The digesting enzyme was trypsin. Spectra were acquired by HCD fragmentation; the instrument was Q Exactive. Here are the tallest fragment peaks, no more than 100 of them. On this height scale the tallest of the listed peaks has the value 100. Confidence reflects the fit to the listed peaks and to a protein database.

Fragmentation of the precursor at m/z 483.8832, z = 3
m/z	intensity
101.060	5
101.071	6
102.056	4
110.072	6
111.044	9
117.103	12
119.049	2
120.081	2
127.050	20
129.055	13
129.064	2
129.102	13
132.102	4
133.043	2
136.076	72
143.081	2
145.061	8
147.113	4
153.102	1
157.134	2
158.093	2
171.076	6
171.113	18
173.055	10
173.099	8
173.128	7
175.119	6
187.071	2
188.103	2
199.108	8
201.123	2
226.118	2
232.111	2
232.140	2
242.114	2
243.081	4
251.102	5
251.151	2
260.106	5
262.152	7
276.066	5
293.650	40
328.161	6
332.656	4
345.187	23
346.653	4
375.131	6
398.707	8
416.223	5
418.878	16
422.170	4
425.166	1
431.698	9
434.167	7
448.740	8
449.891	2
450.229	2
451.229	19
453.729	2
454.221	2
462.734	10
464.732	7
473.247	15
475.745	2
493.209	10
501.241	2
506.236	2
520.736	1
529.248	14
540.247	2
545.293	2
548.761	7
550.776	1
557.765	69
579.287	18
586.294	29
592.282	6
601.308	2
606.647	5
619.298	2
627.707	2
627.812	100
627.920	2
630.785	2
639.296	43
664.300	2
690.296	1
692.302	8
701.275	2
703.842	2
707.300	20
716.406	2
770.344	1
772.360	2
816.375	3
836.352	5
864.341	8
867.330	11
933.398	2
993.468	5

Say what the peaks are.
136.076: Y immonium, 557.765: y11++, 639.296: y12++, 293.650: y6++, 586.294: y6, 345.187: y3, 473.247: y5, 529.248: y10++, 173.055: b2, 864.341: b8, 145.061: a2, 173.099: y3++, 464.732: y9++, 548.761: y11-H2O++, 101.071: int. GA-CO, 171.076: int. P(+15.99)G, 328.161: y3-NH3, 175.119: y1, 375.131: b4-H2O, 836.352: a8, 416.223: y4, 102.056: E immonium, 242.114: int. P(+15.99)GA, 143.081: int. P(+15.99)G-CO, 129.064: int. GA, 772.360: y8, 506.236: int. YGER, 630.785: y12-NH3++, 187.071: int. GE, 232.140: y2, 158.093: y1-NH3, 520.736: y10-NH3++

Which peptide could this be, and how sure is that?
GDYGERGEP(+15.99)GAP(+15.99)GR [0.90]

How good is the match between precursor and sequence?
The expected m/z is 483.8833, making the error -0.2 ppm.